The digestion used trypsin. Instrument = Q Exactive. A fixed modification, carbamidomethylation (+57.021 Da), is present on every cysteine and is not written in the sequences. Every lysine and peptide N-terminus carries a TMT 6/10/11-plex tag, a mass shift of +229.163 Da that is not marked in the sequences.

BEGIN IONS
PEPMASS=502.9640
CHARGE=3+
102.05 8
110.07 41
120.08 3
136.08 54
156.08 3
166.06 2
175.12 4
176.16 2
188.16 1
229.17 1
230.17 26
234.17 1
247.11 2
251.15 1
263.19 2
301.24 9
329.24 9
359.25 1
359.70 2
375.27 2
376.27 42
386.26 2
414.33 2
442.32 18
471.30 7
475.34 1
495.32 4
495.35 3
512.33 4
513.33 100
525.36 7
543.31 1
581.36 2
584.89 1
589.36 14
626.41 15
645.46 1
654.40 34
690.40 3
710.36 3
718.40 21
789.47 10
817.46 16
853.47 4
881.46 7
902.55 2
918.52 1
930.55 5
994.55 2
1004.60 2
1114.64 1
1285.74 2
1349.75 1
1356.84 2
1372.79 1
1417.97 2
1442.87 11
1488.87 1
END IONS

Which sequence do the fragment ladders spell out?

At charge 3+, a precursor m/z of 502.9640 gives a neutral mass of 1505.870 Da.

y series, read from the C-terminus, beginning at water plus a proton (19.018):
y1 376.27: +357.25 = K(+229.16)
y2 513.33: +137.06 = H
y3 626.41: +113.08 = L/I
y5 918.52: +292.11 = a gap that may be E + Y (this step gives no order)
Last y -> MH+ (whole peptide): 588.36 = residues left unassigned

The b series is read from the N-terminus and starts from a proton (1.007):
b1 329.24: +328.23 = V with the terminal +229.16
b2 442.32: +113.08 = L/I
b3 589.36: +147.04 = M(+15.99)
b4 718.40: +129.04 = E
b5 881.46: +163.06 = Y
b6 994.55: +113.09 = L/I
Delta mass, final b ion to full peptide (MH+ minus water): 494.32 = a gap that may be H + K(+229.16) (this step gives no order)

Matched peptide: VLM[+15.9949]EYIHK. Calculated mass: 1505.868 Da. These steps cannot tell L from I.

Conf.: confident, 99%
Annotation: {"imm(E)": 102.05, "imm(H)": 110.07, "imm(Y)": 136.08, "intact tag": 230.17, "IH internal": 251.15, "a1": 301.24, "b1": 329.24, "y1-NH3": 359.25, "y1": 376.27, "a2": 414.33, "b2": 442.32, "y2-H2O": 495.32, "y2": 513.33, "b3-CH4SO": 525.36, "b3": 589.36, "y3": 626.41, "b4-CH4SO": 654.40, "a4": 690.40, "b4": 718.40, "b5-CH4SO": 817.46, "a5": 853.47, "b5": 881.46, "y5": 918.52, "b6-CH4SO": 930.55, "b6": 994.55, "y7-CH4SO": 1114.64}